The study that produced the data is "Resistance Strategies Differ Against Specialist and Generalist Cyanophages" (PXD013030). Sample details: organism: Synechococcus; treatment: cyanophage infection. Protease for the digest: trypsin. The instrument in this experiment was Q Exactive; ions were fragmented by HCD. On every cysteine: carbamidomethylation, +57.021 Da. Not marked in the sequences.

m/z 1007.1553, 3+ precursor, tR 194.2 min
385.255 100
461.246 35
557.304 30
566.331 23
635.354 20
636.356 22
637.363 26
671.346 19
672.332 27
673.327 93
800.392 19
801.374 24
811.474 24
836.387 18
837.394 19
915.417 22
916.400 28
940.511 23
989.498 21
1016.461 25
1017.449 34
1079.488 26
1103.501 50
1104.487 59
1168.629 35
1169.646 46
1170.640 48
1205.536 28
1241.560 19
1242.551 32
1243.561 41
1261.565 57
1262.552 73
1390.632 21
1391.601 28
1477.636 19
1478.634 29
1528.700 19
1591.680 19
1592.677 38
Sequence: LVQGSVAGVEVEFLNSEGTSTDENGDPIR (prob. 0.99)
Mods: none; Error: +0.8 ppm; Explained intensity: 42%; Bond coverage: 13 of 28; Order not fixed by the main ion series: L1-V9, V11-E12, F13-L14, S16-E17, G18-T19, G25-D26, P27-R29
Fragment ions:
385.255	y3
557.304	y5
566.331	b6-H2O
637.363	b7-H2O
671.346	y6
800.392	y7
811.474	b9
915.417	y8
940.511	b10
1016.461	y9
1103.501	y10
1168.629	b12
1243.561	y12-H2O
1261.565	y12
1477.636	y14
1478.634	y14 13C
1591.680	y15